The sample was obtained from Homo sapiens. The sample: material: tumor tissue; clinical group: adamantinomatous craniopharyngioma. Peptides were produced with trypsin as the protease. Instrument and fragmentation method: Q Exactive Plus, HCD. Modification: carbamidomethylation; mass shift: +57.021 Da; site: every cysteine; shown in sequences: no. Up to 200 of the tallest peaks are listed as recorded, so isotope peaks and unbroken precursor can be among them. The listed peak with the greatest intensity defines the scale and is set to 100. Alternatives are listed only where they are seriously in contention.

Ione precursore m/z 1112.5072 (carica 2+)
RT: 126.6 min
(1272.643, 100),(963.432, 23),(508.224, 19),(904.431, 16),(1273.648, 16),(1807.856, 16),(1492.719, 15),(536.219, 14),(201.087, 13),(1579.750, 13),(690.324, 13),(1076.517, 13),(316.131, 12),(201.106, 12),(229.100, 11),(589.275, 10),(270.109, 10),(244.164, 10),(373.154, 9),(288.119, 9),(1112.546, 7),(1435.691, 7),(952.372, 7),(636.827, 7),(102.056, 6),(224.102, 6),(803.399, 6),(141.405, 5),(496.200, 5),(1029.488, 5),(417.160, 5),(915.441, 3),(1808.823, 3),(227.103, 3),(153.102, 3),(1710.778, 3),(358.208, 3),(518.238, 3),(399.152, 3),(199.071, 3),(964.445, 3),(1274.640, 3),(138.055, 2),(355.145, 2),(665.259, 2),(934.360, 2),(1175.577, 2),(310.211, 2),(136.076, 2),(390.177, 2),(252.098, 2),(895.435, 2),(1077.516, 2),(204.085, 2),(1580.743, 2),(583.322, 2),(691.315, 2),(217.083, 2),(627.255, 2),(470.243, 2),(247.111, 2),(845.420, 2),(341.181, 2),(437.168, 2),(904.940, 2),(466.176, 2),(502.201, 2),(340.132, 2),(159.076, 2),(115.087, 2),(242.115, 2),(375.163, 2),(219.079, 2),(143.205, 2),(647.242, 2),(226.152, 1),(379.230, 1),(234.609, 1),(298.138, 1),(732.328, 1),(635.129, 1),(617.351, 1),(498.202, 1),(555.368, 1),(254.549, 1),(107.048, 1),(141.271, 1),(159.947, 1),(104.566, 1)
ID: ESAEPMSGYPVICITACNPK, 99%
Modifications: only the fixed ones; Molecular formula: C94H150N24O32S3; Intensity explained: 80%; Bonds covered: 17 of 19; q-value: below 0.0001; Protein: FRAS1-related extracellular matrix protein 2 (FREM2, Q5SZK8)
Identified fragments:
a1	102.06
imm Y	136.08
int(SA)	159.08
b2-H2O	199.07
int(AE)	201.09
int(PM-CO)	201.11
b2	217.08
int(MS)	219.08
int(EP)	227.10
int(PM)	229.10
y2	244.16
b3-H2O	270.11
b3	288.12
int(AEP)	298.14
int(PVI)	310.21
int(PMS)	316.13
y3-NH3	341.18
y3	358.21
int(PMSG)	373.15
b4-H2O	399.15
b4	417.16
int(PVIC)	470.24
b5-H2O	496.20
y4	518.24
int(PMSGY)	536.22
int(PVICI)	583.32
y5	589.28
b6-H2O	627.26
y11²⁺	636.83
y6	690.32
y7	803.40
y16-H2O²⁺	895.44
y16²⁺	904.43
y16²⁺+i	904.94
b9-H2O	934.36
b9	952.37
y8	963.43
y9	1076.52
y9+i	1077.52
y10	1175.58
y11	1272.64
y11+i	1273.65
y11+2i	1274.64
y12	1435.69
y13	1492.72
y14	1579.75
y14+i	1580.74
y15	1710.78
y16	1807.86